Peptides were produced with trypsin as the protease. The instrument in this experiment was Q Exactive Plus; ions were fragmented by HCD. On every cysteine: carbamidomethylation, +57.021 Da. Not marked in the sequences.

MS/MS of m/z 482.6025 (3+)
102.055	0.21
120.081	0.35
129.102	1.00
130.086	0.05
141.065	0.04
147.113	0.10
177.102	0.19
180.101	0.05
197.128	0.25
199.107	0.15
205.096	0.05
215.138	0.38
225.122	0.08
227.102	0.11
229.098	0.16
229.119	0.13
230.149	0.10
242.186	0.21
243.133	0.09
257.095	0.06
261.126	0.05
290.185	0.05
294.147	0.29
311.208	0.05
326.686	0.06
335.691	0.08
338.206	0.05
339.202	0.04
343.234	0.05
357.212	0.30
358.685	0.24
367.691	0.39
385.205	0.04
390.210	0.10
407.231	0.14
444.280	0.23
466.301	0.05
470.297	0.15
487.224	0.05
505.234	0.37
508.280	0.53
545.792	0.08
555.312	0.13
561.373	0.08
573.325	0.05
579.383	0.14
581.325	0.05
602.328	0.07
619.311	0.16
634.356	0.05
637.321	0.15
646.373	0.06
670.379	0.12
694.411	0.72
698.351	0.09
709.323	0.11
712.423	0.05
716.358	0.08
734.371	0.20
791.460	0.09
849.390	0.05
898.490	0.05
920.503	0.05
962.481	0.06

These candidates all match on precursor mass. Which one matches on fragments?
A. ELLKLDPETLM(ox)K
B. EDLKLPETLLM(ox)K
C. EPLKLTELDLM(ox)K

Choice A, ELLKLDPETLM(ox)K. Looking at matched b and y ions, we get 13 for A, 3 for B and 4 for C.

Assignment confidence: secure
Assignments: y1 (147.11) | y2 (294.15) | y3 (407.23) | y4 (508.28) | y5 (637.32) | y6 (734.37) | y6++ (367.69) | y7 (849.39) | y8 (962.48) | y9++ (545.79) | y10++ (602.33) | b2 (243.13) | b6 (712.42) | y1-H2O (129.10) | y1-NH3 (130.09) | y2-CH4SO (230.15) | y3-CH4SO (343.23) | y3-NH3 (390.21) | y4-CH4SO (444.28) | y5-CH4SO (573.33) | y5-H2O (619.31) | y6-CH4SO (670.38) | y6-H2O (716.36) | y6-CH4SO++ (335.69) | y6-H2O++ (358.69) | y8-CH4SO (898.49) | b2-H2O (225.12) | b3-H2O (338.21) | b4-H2O (466.30) | b5-H2O (579.38) | b6-H2O (694.41) | b7-H2O (791.46) | b8-H2O (920.50) | a1 (102.06) | a2 (215.14) | internal-PE-CO (199.11) | internal-PE (227.10) | internal-LD (229.12) | internal-LK (242.19) | internal-LM(ox) (261.13) | internal-KLD (357.21) | internal-LKLD (470.30)